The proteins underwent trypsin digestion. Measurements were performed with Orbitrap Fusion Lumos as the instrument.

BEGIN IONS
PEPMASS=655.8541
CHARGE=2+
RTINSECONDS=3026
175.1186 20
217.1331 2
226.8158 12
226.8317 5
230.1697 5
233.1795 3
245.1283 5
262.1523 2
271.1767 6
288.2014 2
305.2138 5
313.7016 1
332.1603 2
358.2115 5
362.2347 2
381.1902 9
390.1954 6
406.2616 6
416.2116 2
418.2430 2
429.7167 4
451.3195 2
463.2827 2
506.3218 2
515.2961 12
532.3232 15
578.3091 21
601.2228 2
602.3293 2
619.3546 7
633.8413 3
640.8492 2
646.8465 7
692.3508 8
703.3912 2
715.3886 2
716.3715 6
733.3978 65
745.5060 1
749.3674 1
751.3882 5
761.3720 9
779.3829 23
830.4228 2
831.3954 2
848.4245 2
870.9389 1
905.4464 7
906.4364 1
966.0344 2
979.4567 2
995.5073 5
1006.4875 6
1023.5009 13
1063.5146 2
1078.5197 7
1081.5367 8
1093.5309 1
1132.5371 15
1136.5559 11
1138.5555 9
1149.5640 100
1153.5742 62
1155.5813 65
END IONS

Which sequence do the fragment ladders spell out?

The neutral mass is 1309.694 Da for the 2+ precursor at m/z 655.8541.

y series, C-terminal residue first, counted from water plus a proton (19.018):
y1 175.1186: +156.1008 = R
y2 288.2014: +113.0828 = L/I
y4 532.3232: +244.1218 = a gap that may be F + P, or L/I + M (this step gives no order)
y5 619.3546: +87.0314 = S
y6 733.3978: +114.0432 = N
y7 848.4245: +115.0267 = D
y8 905.4464: +57.0219 = G
From the last y ion to the whole peptide (MH+): 405.25 = T with the terminal +304.21

The b-ion series, read from the N-terminus, with a start of 1.007 (one proton):
b1 406.2616: +405.2543 = T with the terminal +304.21
b2 463.2827: +57.0211 = G
b3 578.3091: +115.0264 = D
b4 692.3508: +114.0417 = N
b5 779.3829: +87.0321 = S
b7 1023.5009: +244.1180 = a gap that may be F + P, or L/I + M (this step gives no order)
The whole peptide (MH+ - H2O) lies 269.19 above the last b ion, matching a gap that may be L/I + R (this step gives no order)

These singly charged ions give only part of the sequence: (tmtpro)-TGDNS<244.1180>LR. Read L as L or I.

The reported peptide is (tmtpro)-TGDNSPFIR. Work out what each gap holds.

PF accounts for the 244.1180 gap (calc. 244.121).
The peptide's calculated mass is 1309.695 Da.

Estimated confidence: 99%
Peaks accounted for: 733.3978 y6; 779.3829 b5; 578.3091 b3; 175.1186 y1; 532.3232 y4; 1023.5009 b7; 515.2961 y4-NH3; 761.3720 b5-H2O; 692.3508 b4; 905.4464 y8; 646.8465 precursor-H2O^2; 619.3546 y5; 271.1767 y2-NH3; 406.2616 b1; 716.3715 y6-NH3; 995.5073 a7; 751.3882 a5; 305.2138 tag ion; 358.2115 int PFI; 602.3293 y5-NH3; 332.1603 int SPF; 288.2014 y2; 418.2430 y3-NH3; 715.3886 y6-H2O; 848.4245 y7; 463.2827 b2; 831.3954 y7-NH3